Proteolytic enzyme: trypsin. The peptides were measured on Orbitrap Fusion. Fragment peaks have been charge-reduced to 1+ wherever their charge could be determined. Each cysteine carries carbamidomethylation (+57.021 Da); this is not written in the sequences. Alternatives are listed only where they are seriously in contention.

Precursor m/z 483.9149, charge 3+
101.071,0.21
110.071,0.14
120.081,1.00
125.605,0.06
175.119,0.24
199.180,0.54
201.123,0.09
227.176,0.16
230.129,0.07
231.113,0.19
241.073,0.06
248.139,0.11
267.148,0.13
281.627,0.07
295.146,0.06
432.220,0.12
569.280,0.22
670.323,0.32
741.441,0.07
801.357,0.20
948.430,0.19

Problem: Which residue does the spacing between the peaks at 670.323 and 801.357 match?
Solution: The distance between the peaks is 131.034, which fits the residue mass of methionine (M), 131.040.

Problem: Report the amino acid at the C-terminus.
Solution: Residue: arginine (R).

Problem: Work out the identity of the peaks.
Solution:
175.119 y1 +R
432.220 y3 +QE
569.280 y4 +H
670.323 y5 +T
801.357 y6 +M
948.430 y7 +F
227.176 b2 +LL
199.180 a2
267.148 internal FF-CO
295.146 internal FF
101.071 imm(Q)
110.071 imm(H)
120.081 imm(F)

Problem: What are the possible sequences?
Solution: LLQFFMTHQER 0.99

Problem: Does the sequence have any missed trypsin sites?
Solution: No missed cleavages.

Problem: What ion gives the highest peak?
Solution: m/z 120.081: imm(F), the immonium ion of phenylalanine.

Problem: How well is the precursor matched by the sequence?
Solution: Calculated m/z: 483.9151; error: -0.4 ppm.